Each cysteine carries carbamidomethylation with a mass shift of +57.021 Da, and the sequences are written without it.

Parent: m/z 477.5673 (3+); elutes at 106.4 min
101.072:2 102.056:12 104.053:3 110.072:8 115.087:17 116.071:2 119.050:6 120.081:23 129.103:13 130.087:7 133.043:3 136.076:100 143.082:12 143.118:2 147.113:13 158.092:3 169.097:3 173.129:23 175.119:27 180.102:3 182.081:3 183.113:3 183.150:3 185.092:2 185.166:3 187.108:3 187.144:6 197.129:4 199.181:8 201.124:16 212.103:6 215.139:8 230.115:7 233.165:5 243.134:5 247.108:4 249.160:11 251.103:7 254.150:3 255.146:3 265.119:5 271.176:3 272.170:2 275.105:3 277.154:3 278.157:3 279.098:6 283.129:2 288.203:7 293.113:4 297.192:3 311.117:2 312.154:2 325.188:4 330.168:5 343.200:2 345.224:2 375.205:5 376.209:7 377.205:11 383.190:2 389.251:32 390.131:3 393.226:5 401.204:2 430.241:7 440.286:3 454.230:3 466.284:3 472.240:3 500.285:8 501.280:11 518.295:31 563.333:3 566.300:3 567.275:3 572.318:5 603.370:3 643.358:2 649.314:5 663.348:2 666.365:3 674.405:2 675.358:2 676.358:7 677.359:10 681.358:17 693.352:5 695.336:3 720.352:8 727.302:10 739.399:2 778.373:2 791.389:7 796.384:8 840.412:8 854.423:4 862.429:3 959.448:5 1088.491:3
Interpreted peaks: 136.076 (Imm-Y), 389.251 (y3+), 518.295 (y4+), 175.119 (y1+), 173.129 (internal SL-CO), 115.087 (a2+), 681.358 (y5+), 201.124 (internal SL), 143.082 (b2+), 102.056 (Imm-E), 796.384 (y6+), 500.285 (y4-H2O+), 215.139 (internal TI), 230.115 (b3+), 288.203 (y2+), 251.103 (internal YD-CO), 212.103 (b3-H2O+), 279.098 (internal YD), 187.144 (internal TI-CO), 265.119 (internal EY-CO), 243.134 (internal LE), 959.448 (y7+), 330.168 (internal SLE), 197.129 (internal TI-H2O), 325.188 (b4-H2O+), 293.113 (internal EY), 158.092 (y1-NH3+), 454.230 (b5-H2O+), 1088.491 (y8+), 271.176 (y2-NH3+), 472.240 (b5+), 183.113 (internal SL-H2O), 275.105 (internal EY-H2O), 663.348 (y5-H2O+), 778.373 (y6-H2O+), 401.204 (internal ASLE), 312.154 (internal SLE-H2O), 343.200 (b4+)
Putative IDs:
#1 AASLEYDYETIR	99%
Mods: none | Elemental formula: C63H95N15O23 | Calculated monoisotopic mass: 1429.6725 Da | Mass error: +5.3 ppm | Intensity explained: 57% | Bonds covered: 10 of 11 | Source protein: Membrane-bound acylglycerophosphatidylinositol O-acyltransferase MBOAT7 (MBOAT7, Q96N66) | Observed mass: 1429.680 Da

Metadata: This sample is of Homo sapiens origin. Recorded for this sample: material: cell line; strain: OVCAR3. Cleavage enzyme: trypsin. How were the ions fragmented? By HCD.